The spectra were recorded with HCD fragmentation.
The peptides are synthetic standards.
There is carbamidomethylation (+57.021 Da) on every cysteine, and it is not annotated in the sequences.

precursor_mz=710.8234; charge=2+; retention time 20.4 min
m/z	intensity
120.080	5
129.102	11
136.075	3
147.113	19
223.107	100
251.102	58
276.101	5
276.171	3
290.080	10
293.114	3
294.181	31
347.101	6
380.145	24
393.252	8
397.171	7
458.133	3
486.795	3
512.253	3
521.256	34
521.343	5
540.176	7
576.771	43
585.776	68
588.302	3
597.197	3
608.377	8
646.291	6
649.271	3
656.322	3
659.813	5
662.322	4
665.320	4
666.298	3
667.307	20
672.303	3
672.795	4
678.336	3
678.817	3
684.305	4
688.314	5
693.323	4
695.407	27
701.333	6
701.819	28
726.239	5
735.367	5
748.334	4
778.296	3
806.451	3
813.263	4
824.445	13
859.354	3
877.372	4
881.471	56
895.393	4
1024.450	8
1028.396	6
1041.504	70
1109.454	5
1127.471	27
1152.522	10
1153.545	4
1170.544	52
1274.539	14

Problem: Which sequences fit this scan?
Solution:
1) SYECGESSKVFK (high, 99%)

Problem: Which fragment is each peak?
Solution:
  120.080 imm. F
  129.102 y1-H2O
  136.075 imm. Y
  147.113 y1
  223.107 a2
  251.102 b2
  276.171 y2-H2O
  290.080 internal EC
  293.114 internal YE
  294.181 y2
  347.101 internal ECG
  380.145 b3
  393.252 y3
  512.253 y9-H2O^2
  521.256 y9^2
  521.343 y4
  540.176 b4
  576.771 y10-H2O^2
  585.776 y10^2
  597.197 b5
  608.377 y5
  667.307 y11^2
  695.407 y6
  701.819 parent-H2O^2
  726.239 b6
  824.445 y7
  881.471 y8
  1028.396 b9
  1041.504 y9
  1109.454 b10-H2O
  1127.471 b10
  1170.544 y10
  1274.539 b11